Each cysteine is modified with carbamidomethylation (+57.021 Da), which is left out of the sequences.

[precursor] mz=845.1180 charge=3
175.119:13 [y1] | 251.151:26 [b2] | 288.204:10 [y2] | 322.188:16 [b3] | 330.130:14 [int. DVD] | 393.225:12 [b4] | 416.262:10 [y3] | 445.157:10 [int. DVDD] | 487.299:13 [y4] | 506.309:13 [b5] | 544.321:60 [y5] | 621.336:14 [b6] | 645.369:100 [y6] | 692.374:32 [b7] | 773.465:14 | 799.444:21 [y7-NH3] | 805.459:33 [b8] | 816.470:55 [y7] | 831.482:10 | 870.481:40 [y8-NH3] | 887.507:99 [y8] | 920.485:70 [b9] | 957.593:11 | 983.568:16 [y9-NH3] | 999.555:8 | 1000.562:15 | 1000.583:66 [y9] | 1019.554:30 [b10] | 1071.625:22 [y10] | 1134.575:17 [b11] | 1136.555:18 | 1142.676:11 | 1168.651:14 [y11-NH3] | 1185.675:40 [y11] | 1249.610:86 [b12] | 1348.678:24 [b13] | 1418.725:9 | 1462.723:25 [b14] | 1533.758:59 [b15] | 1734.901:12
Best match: IHAALDALDVDDVNALAK[Carbamyl]TGAQIR, probable, 90%
Molecular formula: C108H181N33O37
Precursor mass error: +1.0 ppm
Bonds covered: 22 of 23
From protein: Phosphoenolpyruvate synthase (ppsA, Q02KR1)
Location: 64-87
Species: Pseudomonas aeruginosa

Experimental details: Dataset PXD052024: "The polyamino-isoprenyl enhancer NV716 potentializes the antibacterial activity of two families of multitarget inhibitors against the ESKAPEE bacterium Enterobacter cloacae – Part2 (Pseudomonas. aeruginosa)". Source species: Pseudomonas aeruginosa BWHPSA046. Recorded for this sample: strain: PAO1; material: total cell lysate; extract: streptavidin enrichment of desthiobiotin-clicked proteins. The digesting enzyme was trypsin. The instrument in this experiment was Q Exactive Plus. Charge deconvolution was applied to those fragments whose charge was readable.